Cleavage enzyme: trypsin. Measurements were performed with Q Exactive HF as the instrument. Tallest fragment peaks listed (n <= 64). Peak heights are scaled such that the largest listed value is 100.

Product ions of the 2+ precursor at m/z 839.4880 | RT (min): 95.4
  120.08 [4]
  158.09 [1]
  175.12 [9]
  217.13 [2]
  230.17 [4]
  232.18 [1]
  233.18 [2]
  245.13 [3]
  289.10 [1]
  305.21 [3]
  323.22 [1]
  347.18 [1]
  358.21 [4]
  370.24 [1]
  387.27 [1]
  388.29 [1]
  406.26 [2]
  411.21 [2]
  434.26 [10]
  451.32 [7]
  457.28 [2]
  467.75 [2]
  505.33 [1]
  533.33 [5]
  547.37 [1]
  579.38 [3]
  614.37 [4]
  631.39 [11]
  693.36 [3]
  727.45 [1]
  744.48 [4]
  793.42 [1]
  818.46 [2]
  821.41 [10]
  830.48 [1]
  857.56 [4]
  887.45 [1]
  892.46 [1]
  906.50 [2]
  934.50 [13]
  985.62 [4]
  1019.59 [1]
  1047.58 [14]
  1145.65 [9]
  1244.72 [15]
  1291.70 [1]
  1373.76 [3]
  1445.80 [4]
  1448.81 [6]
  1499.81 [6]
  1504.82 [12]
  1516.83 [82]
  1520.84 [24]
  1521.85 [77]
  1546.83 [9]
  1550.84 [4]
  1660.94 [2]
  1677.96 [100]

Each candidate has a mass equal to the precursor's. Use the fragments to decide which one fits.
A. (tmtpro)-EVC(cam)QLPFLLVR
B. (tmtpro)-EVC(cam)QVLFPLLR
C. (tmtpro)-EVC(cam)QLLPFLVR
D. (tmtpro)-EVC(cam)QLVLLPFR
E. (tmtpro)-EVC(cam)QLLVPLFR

Answer: C
Match counts for b and y ions: 13 for A, 9 for B, 15 for C, 11 for D and 13 for E.

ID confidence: 99%
Annotated peaks: y(10) 1244.72, b(6) 1047.58, b(5) 934.50, y(5) 631.39, b(1) 434.26, b(4) 821.41, y(9) 1145.65, y(1) 175.12, b(2) 533.33, y(5)-NH3 614.37, y(6) 744.48, imm. F 120.08, internal LPF 358.21, y(7) 857.56, y(8) 985.62, cleaved tag 305.21, b(3) 693.36, a(5) 906.50, a(1) 406.26, internal PFLV 457.28, a(6) 1019.59, a(4) 793.42, b(8) 1291.70, parent-H2O^2 830.48, a(2) 505.33, y(3)-NH3 370.24, y(3) 387.27, y(6)-NH3 727.45, y(1)-NH3 158.09